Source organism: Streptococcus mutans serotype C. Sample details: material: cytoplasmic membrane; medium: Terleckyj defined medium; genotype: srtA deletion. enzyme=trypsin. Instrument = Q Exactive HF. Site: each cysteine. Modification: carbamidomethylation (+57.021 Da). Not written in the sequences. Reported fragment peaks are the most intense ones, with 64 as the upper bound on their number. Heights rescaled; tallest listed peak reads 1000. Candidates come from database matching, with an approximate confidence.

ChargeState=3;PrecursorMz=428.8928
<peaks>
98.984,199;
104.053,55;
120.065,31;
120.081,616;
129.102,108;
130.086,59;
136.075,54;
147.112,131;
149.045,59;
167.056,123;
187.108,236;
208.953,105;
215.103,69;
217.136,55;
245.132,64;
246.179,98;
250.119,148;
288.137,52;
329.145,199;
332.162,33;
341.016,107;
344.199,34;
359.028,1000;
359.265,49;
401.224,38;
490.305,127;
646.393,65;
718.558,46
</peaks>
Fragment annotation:
y1 +K: 147.112
y2 +V: 246.179
y3 +L: 359.265
y4 +M: 490.305
y6 +GV: 646.393
b2 +DV: 215.103
b3 +N: 329.145
y1-H2O: 129.102
y1-NH3: 130.086
a2: 187.108
internal ML-CO: 217.136
internal ML: 245.132
internal GVM: 288.137
internal VML: 344.199
M immonium: 104.053
F immonium: 120.081
Y immonium: 136.075
Possible sequences:
  DVNYFGVMLVK (99%)
Modifications: none
Elemental formula: C60H93N13O16S
Bond coverage: 7 of 10
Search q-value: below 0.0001
Source protein: Phosphate acetyltransferase (pta, A0AAX1K515)
Taxon: Streptococcus mutans